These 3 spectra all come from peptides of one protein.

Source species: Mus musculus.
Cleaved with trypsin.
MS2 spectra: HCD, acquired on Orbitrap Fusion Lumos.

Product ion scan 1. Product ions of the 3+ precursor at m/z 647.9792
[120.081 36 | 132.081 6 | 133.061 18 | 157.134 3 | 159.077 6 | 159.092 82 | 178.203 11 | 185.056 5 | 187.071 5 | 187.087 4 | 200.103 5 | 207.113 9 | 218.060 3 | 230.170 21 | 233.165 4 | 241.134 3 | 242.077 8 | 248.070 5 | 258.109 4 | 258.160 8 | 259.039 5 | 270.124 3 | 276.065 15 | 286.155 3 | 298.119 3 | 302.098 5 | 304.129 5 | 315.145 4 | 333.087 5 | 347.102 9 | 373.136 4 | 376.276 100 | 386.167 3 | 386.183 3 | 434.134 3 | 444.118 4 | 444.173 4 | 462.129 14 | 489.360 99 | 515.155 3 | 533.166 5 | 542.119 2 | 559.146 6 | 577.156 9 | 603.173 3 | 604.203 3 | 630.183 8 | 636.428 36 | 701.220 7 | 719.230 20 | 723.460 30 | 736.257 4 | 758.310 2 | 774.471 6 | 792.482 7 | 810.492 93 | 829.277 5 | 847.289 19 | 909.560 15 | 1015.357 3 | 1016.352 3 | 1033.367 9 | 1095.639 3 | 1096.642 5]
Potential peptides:
- DC[Carbamidomethyl]GEDAAQWVSSFLK[TMT6plex] | 0.99
Annotated peaks:
[120.081 36 [immonium F] | 132.081 6 [n/a] | 133.061 18 [n/a] | 157.134 3 [n/a] | 159.077 6 [internal-GE-CO] | 159.092 82 [immonium W] | 178.203 11 [n/a] | 185.056 5 [n/a] | 187.071 5 [internal-GE] | 187.087 4 [n/a] | 200.103 5 [internal-AQ] | 207.113 9 [n/a] | 218.060 3 [internal-C[Carbamidomethyl]G] | 230.170 21 [tag ion] | 233.165 4 [n/a] | 241.134 3 [n/a] | 242.077 8 [n/a] | 248.070 5 [a2] | 258.109 4 [internal-DAA] | 258.160 8 [internal-WV-CO] | 259.039 5 [n/a] | 270.124 3 [n/a] | 276.065 15 [b2] | 286.155 3 [internal-WV] | 298.119 3 [n/a] | 302.098 5 [internal-GED] | 304.129 5 [n/a] | 315.145 4 [internal-QW] | 333.087 5 [b3] | 347.102 9 [internal-C[Carbamidomethyl]GE] | 373.136 4 [internal-GEDA] | 376.276 100 [y1] | 386.167 3 [internal-DAAQ] | 386.183 3 [internal-AQW] | 434.134 3 [a4] | 444.118 4 [b4-H2O] | 444.173 4 [n/a] | 462.129 14 [b4] | 489.360 99 [y2] | 515.155 3 [n/a] | 533.166 5 [n/a] | 542.119 2 [n/a] | 559.146 6 [b5-H2O] | 577.156 9 [b5] | 603.173 3 [n/a] | 604.203 3 [n/a] | 630.183 8 [b6-H2O] | 636.428 36 [y3] | 701.220 7 [b7-H2O] | 719.230 20 [b7] | 723.460 30 [y4] | 736.257 4 [n/a] | 758.310 2 [n/a] | 774.471 6 [n/a] | 792.482 7 [y5-H2O] | 810.492 93 [y5] | 829.277 5 [b8-H2O] | 847.289 19 [b8] | 909.560 15 [y6] | 1015.357 3 [b9-H2O] | 1016.352 3 [b9-H2O+i] | 1033.367 9 [b9] | 1095.639 3 [y7] | 1096.642 5 [n/a]]

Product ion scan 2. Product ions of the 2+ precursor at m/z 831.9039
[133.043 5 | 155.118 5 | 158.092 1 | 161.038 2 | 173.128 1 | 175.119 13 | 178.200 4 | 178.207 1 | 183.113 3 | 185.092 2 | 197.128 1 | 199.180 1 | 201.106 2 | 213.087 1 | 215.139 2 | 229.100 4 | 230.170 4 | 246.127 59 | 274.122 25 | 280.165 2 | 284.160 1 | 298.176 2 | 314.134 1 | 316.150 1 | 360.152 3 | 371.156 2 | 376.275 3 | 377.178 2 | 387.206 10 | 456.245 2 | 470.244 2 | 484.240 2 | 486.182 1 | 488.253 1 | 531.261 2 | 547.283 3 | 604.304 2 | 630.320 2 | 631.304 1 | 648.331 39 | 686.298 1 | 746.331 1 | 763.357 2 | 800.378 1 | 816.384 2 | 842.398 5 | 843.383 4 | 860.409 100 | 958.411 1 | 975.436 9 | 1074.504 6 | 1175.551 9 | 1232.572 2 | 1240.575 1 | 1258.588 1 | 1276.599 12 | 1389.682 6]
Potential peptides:
- C[Carbamidomethyl]LLTTVDPDTGISDR | 0.99
Annotated peaks:
[133.043 5 [a1] | 155.118 5 [n/a] | 158.092 1 [y1-NH3] | 161.038 2 [n/a] | 173.128 1 [n/a] | 175.119 13 [y1] | 178.200 4 [n/a] | 178.207 1 [n/a] | 183.113 3 [n/a] | 185.092 2 [internal-DP-CO] | 197.128 1 [internal-LT-H2O] | 199.180 1 [n/a] | 201.106 2 [n/a] | 213.087 1 [internal-DP] | 215.139 2 [internal-LT] | 229.100 4 [n/a] | 230.170 4 [n/a] | 246.127 59 [a2] | 274.122 25 [b2] | 280.165 2 [n/a] | 284.160 1 [n/a] | 298.176 2 [n/a] | 314.134 1 [internal-PDT] | 316.150 1 [internal-TVD] | 360.152 3 [y3-NH3] | 371.156 2 [internal-PDTG] | 376.275 3 [n/a] | 377.178 2 [y3] | 387.206 10 [b3] | 456.245 2 [n/a] | 470.244 2 [b4-H2O] | 484.240 2 [internal-PDTGI] | 486.182 1 [n/a] | 488.253 1 [b4] | 531.261 2 [n/a] | 547.283 3 [y5] | 604.304 2 [n/a] | 630.320 2 [y6-H2O] | 631.304 1 [y6-NH3] | 648.331 39 [y6] | 686.298 1 [n/a] | 746.331 1 [y7-NH3] | 763.357 2 [y7] | 800.378 1 [n/a] | 816.384 2 [n/a] | 842.398 5 [y8-H2O] | 843.383 4 [y8-NH3] | 860.409 100 [y8] | 958.411 1 [y9-NH3] | 975.436 9 [y9] | 1074.504 6 [y10] | 1175.551 9 [y11] | 1232.572 2 [n/a] | 1240.575 1 [n/a] | 1258.588 1 [y12-H2O] | 1276.599 12 [y12] | 1389.682 6 [y13]]

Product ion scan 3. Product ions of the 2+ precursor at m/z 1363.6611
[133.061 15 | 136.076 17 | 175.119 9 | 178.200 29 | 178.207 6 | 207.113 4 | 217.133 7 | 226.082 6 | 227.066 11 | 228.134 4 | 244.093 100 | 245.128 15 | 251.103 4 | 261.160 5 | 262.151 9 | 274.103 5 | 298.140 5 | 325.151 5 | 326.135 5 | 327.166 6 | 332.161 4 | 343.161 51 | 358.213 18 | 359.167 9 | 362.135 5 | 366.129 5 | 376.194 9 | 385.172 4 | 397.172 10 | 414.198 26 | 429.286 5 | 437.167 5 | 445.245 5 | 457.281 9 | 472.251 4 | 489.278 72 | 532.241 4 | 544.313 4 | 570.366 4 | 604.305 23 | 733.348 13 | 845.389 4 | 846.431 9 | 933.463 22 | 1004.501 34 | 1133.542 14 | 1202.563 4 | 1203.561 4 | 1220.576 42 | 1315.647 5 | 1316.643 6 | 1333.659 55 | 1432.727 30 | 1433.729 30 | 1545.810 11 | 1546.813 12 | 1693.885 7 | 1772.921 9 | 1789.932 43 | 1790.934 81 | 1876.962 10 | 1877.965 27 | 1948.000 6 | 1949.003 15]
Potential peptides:
- DQVAYSDASPFLVLSEASLEDLNSR | 0.99
Annotated peaks:
[133.061 15 [n/a] | 136.076 17 [immonium Y] | 175.119 9 [y1] | 178.200 29 [n/a] | 178.207 6 [n/a] | 207.113 4 [n/a] | 217.133 7 [internal-PF-CO] | 226.082 6 [b2-H2O] | 227.066 11 [b2-NH3] | 228.134 4 [internal-QV] | 244.093 100 [b2] | 245.128 15 [internal-PF] | 251.103 4 [internal-YS] | 261.160 5 [internal-FL] | 262.151 9 [y2] | 274.103 5 [internal-SDA] | 298.140 5 [n/a] | 325.151 5 [b3-H2O] | 326.135 5 [b3-NH3] | 327.166 6 [n/a] | 332.161 4 [internal-SPF] | 343.161 51 [b3] | 358.213 18 [internal-PFL] | 359.167 9 [y3-NH3] | 362.135 5 [n/a] | 366.129 5 [internal-YSD] | 376.194 9 [y3] | 385.172 4 [n/a] | 397.172 10 [b4-NH3] | 414.198 26 [b4] | 429.286 5 [n/a] | 437.167 5 [internal-AYSD] | 445.245 5 [internal-SPFL] | 457.281 9 [internal-PFLV] | 472.251 4 [y4-NH3] | 489.278 72 [y4] | 532.241 4 [n/a] | 544.313 4 [n/a] | 570.366 4 [internal-PFLVL] | 604.305 23 [y5] | 733.348 13 [y6] | 845.389 4 [n/a] | 846.431 9 [y7] | 933.463 22 [y8] | 1004.501 34 [y9] | 1133.542 14 [y10] | 1202.563 4 [y11-H2O] | 1203.561 4 [y11-H2O+i] | 1220.576 42 [y11] | 1315.647 5 [y12-H2O] | 1316.643 6 [y12-NH3] | 1333.659 55 [y12] | 1432.727 30 [y13] | 1433.729 30 [y13+i] | 1545.810 11 [y14] | 1546.813 12 [y14+i] | 1693.885 7 [n/a] | 1772.921 9 [y16-NH3] | 1789.932 43 [y16] | 1790.934 81 [y16+i] | 1876.962 10 [y17] | 1877.965 27 [n/a] | 1948.000 6 [y18] | 1949.003 15 [n/a]]

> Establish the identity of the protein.
Mitochondrial amidoxime-reducing component 1 (Mtarc1, Q9CW42).

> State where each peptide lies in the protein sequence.
DCGEDAAQWVSSFLK (163-177), DQVAYSDASPFLVLSEASLEDLNSR (206-230), CLLTTVDPDTGISDR (276-290).

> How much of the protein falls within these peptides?
55 of the 340 residues, or 16%.